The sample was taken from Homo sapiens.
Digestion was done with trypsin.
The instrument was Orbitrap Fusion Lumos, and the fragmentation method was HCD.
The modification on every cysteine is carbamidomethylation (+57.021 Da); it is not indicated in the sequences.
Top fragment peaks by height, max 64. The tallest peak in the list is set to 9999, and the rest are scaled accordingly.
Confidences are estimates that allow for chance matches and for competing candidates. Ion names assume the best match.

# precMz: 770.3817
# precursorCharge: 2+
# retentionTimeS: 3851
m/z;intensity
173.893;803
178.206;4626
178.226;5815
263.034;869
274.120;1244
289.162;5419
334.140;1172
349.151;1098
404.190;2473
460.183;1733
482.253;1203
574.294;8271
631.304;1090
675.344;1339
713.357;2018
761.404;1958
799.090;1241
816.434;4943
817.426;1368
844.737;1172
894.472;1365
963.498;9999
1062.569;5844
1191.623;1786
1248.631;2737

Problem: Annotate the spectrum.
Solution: y2 289.162, y3 404.190, y5 574.294, y6 816.434, y7 963.498, y7++ 482.253, y8 1062.569, y9 1191.623, y10 1248.631, b4 349.151, b3-H2O 274.120, b5-H2O 460.183, internal FGE 334.140

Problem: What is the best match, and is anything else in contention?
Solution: GSFGEVFK(+114.04)GIDNR
P(correct): 99%